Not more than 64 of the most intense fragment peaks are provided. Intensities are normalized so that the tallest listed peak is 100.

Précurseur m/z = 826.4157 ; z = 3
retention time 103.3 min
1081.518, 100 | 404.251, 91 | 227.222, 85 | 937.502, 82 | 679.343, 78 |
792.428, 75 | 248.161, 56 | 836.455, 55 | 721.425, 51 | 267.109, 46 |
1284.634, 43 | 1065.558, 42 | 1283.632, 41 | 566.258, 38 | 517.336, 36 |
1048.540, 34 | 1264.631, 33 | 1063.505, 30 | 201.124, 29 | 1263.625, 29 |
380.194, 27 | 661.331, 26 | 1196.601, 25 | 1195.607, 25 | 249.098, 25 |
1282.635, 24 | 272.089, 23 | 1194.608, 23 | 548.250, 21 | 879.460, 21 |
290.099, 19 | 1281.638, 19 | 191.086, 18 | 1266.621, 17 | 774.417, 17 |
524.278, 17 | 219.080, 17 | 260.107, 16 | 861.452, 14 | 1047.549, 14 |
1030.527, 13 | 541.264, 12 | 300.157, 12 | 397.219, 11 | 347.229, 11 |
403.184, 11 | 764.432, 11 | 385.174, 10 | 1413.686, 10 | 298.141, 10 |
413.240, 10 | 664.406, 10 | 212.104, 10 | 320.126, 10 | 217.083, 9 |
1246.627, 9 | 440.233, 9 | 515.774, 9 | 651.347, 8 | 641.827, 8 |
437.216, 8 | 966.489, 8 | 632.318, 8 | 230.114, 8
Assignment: EHLGELLSSDISMQTDGFIGVTK (near certain, 99%)
PTMs: none | Molecular formula: C107H173N27O38S | Theoretical neutral mass: 2476.2156 Da | Error: +3.9 ppm | Intensity explained: 89% | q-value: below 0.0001 | Measured neutral mass: 2476.225 Da | Residues whose order the peaks leave open: E1-H2, T22-K23
Assignments: 191.086 internal SM-CO; 201.124 internal LS; 212.104 internal QT-H2O; 217.083 internal TD; 219.080 internal SM; 230.114 internal QT; 248.161 y_2+; 249.098 b_2-H2O+; 260.107 internal MQ; 267.109 b_2+; 272.089 internal SSD-H2O; 290.099 internal SSD; 300.157 internal LGE; 320.126 internal DGF; 347.229 y_3+; 380.194 b_3+; 403.184 internal LSSD; 404.251 y_4+; 413.240 internal LGEL; 437.216 b_4+; 440.233 b_8++; 517.336 y_5+; 524.278 y_10-H2O++; 541.264 b_10++; 548.250 b_5-H2O+; 566.258 b_5+; 632.318 b_12-H2O++; 651.347 a_6+; 661.331 b_6-H2O+; 664.406 y_6+; 679.343 b_6+; 721.425 y_7+; 764.432 a_7+; 774.417 b_7-H2O+; 792.428 b_7+; 836.455 y_8+; 861.452 b_8-H2O+; 879.460 b_8+; 937.502 y_9+; 966.489 b_9+; 1047.549 y_10-H2O+; 1048.540 y_10-NH3+; 1063.505 b_10-H2O+; 1065.558 y_10+; 1081.518 b_10+; 1194.608 b_11+; 1195.607 b_11+ isotope; 1196.601 y_11+; 1263.625 b_12-H2O+; 1264.631 b_12-H2O+ isotope; 1281.638 b_12+; 1282.635 b_12+ isotope; 1283.632 y_12+; 1284.634 y_12+ isotope

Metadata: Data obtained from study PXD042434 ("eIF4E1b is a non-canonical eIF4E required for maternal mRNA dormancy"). The sample was obtained from Danio rerio. Digest: trypsin. The fragmentation method was HCD.